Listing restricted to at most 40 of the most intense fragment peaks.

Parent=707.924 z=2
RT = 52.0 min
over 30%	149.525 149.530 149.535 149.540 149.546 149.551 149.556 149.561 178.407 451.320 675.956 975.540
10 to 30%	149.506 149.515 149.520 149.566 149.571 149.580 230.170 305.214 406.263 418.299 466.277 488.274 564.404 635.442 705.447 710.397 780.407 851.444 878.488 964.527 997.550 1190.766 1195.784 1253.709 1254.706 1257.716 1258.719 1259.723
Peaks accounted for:
305.214: intact tag
418.299: b1
451.320: y1
564.404: y2
635.442: y3
780.407: b4
851.444: b5
964.527: b6
997.550: y6
Rank 1: [+304.2071]-LC[+57.0215]MAALK[+304.2071]
ID confidence: 0.90
PTMs: a TMTpro tag on the N-terminus, carbamidomethylation on C2 and a TMTpro tag on K7 | Formula: C50[13C]14H113N11[15N]4O15S2 | Calculated mass: 1413.8333 Da | Matched intensity: 15% | Bond coverage: 4 of 6 | Neutral mass: 1413.833 Da | Stretches of unproven order: C2-A4

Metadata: The sample was prepared from Homo sapiens. The sample: strain: HCT116; material: cell lysate; extract: soluble fraction after 48-58 °C heat gradient; multiplexed treatments: water control, O-acetyl-ADP-ribose, ADP-ribose, nicotinamide, NAD, AMP (1 mM each). Digest: trypsin. The measurements used Orbitrap Fusion Lumos as the mass spectrometer and HCD for fragmentation.